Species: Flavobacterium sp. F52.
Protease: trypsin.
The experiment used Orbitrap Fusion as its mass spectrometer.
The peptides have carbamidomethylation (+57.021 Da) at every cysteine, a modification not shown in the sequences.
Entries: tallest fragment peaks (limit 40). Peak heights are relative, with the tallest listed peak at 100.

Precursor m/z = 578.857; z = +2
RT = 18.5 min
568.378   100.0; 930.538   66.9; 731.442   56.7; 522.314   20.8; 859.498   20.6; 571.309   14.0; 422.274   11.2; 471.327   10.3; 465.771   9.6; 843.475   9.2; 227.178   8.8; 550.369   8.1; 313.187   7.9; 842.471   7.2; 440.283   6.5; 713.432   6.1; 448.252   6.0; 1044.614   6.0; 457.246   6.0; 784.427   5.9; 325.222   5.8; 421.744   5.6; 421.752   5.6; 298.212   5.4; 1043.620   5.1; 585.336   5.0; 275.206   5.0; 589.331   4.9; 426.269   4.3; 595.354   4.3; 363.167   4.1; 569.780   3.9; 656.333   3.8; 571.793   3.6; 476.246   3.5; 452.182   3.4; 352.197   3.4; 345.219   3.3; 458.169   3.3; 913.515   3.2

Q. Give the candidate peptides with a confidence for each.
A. ILAQYPPVKK (prob. 0.99)

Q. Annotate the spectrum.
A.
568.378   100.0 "y5"; 930.538   66.9 "y8"; 731.442   56.7 "y6"; 522.314   20.8 "y9^2"; 859.498   20.6 "y7"; 571.309   14.0 "none"; 422.274   11.2 "internal PPVK"; 471.327   10.3 "y4"; 465.771   9.6 "y8^2"; 843.475   9.2 "none"; 227.178   8.8 "none"; 550.369   8.1 "none"; 313.187   7.9 "internal LAQ"; 842.471   7.2 "y7-NH3"; 440.283   6.5 "none"; 713.432   6.1 "none"; 448.252   6.0 "none"; 1044.614   6.0 "none"; 457.246   6.0 "none"; 784.427   5.9 "none"; 325.222   5.8 "internal PVK"; 421.744   5.6 "y7-NH3^2"; 421.752   5.6 "none"; 298.212   5.4 "b3"; 1043.620   5.1 "y9"; 585.336   5.0 "none"; 275.206   5.0 "y2"; 589.331   4.9 "b5"; 426.269   4.3 "b4"; 595.354   4.3 "none"; 363.167   4.1 "internal AQY"; 569.780   3.9 "none"; 656.333   3.8 "none"; 571.793   3.6 "none"; 476.246   3.5 "internal LAQY"; 452.182   3.4 "none"; 352.197   3.4 "none"; 345.219   3.3 "none"; 458.169   3.3 "none"; 913.515   3.2 "y8-NH3"